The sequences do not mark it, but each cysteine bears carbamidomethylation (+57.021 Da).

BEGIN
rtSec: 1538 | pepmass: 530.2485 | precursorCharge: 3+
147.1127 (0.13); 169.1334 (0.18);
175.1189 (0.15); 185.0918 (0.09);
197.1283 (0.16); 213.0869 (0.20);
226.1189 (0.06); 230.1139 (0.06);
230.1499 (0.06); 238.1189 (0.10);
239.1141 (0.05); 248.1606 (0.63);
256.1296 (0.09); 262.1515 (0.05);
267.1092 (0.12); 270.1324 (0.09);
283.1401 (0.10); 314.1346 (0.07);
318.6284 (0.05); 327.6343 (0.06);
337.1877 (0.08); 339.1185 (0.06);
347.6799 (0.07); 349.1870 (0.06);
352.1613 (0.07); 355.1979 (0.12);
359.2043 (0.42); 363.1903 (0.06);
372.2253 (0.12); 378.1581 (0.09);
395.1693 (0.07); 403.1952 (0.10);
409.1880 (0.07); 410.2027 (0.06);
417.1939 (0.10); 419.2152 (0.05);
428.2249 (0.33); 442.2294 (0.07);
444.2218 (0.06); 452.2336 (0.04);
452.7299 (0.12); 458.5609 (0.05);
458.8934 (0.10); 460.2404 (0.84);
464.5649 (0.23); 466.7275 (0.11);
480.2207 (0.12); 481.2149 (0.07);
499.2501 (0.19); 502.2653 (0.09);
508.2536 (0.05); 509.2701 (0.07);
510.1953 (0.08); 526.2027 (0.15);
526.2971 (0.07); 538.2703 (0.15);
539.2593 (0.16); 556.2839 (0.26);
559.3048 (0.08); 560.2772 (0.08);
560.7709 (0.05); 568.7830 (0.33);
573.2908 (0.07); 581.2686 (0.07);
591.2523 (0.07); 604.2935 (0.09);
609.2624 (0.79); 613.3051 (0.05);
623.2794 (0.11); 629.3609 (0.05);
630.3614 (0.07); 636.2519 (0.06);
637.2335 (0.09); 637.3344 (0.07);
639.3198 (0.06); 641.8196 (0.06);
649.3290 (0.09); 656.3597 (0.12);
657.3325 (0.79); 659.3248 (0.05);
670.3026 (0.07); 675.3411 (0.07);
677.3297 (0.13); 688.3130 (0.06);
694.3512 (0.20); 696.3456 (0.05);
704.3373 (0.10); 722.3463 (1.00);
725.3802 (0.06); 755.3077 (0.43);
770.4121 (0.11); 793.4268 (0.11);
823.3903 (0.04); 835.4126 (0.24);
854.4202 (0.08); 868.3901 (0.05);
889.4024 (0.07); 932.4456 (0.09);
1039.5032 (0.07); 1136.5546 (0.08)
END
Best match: VPSAPGQES[Phospho]PVPDTK
Reliability: 0.99
Close rivals: none close
Modified residues: phosphorylation on S9
Molecular formula: C65H106N17O27P
Precursor mass error: +3.5 ppm
Bond coverage: 10 of 14
Source protein: Microtubule-associated protein 1A (Map1a, Q9QYR6)
Protein positions: 1781-1795
Residues whose order the peaks leave open: V1-P2, S3-A4, P5-G6, E8-S9
Peak annotations: {"147.1127": "y1", "248.1606": "y2", "363.1903": "y3", "460.2404": "y4", "559.3048": "y5", "656.3597": "y6", "197.1283": "b2", "355.1979": "b4", "509.2701": "b6", "637.3344": "b7", "230.1499": "y2-H2O", "442.2294": "y4-H2O", "725.3802": "y7-H3PO4", "854.4202": "y8-H3PO4", "1039.5032": "y10-H3PO4", "1136.5546": "y11-H3PO4", "568.7830": "y11-H3PO4++", "609.2624": "y11-NH3++", "696.3456": "y14-H3PO4++", "337.1877": "b4-H2O", "932.4456": "b10-H3PO4", "169.1334": "a2", "226.1189": "APG internal", "238.1189": "PSA-H2O internal", "256.1296": "PSA internal", "283.1401": "PGQ internal", "314.1346": "PDT internal", "410.2027": "PSAPG internal"}

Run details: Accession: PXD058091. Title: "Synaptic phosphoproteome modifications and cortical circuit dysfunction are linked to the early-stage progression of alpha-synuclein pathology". The material is from Mus musculus. Recorded for this sample: strain: C57; material: sensorimotor cortex homogenate; treatment: alpha-synuclein preformed fibrils; time: 3 months post-injection; extract: phosphopeptide enrichment (PolyMAC). Digestion of the proteins employed trypsin. Data were collected with HCD fragmentation on Orbitrap Fusion Lumos.